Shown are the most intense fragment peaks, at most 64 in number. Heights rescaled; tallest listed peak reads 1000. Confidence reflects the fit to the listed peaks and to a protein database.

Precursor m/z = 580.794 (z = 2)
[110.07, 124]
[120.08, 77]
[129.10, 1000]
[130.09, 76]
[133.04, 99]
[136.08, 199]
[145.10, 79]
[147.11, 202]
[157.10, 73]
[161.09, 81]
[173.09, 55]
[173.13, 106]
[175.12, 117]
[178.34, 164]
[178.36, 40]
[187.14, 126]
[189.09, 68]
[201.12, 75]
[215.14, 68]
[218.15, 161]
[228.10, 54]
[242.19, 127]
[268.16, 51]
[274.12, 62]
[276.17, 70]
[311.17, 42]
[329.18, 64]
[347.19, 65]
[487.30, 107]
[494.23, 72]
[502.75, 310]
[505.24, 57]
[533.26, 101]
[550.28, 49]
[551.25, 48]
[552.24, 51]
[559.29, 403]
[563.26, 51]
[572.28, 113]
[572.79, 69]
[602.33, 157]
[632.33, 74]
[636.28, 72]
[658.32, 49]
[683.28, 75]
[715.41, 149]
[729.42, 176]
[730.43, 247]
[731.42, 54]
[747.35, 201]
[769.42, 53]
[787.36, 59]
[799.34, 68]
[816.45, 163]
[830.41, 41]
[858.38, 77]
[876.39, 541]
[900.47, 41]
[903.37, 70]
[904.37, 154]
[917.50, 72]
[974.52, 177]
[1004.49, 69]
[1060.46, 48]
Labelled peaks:
y_1: 147.11
y_2: 218.15
y_3: 347.19
y_5: 533.26
y_6: 632.33
y_7: 747.35
y_8: 876.39
y_9: 1004.49
y_9++: 502.75
b_1: 157.10
y_1-NH3: 130.09
y_2-NH3: 201.12
y_3-H2O: 329.18
y_8-H2O: 858.38
y_9-NH3++: 494.23
b_2-NH3: 268.16
a_1: 129.10
prec-NH3++: 572.28
Suggested sequence: [Carbamyl]-LKEDVADEAK - 90%
Elemental formula: C48H81N13O20
Calculated monoisotopic mass: 1159.5721 Da
Cleavages seen: 8 of 9
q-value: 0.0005
Measured neutral mass: 1159.573 Da
Residues the ladder does not order: A6-D7

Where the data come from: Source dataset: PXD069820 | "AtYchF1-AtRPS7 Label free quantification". Sampled organism(s): Arabidopsis thaliana. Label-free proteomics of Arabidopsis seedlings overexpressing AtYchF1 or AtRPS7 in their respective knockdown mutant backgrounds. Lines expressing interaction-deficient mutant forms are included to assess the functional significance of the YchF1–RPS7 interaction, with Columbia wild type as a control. Experimental condition: material: whole seedlings; time: 11 days old. Enzymatic digestion was performed using trypsin. Spectra were recorded on Orbitrap Fusion Lumos using HCD fragmentation.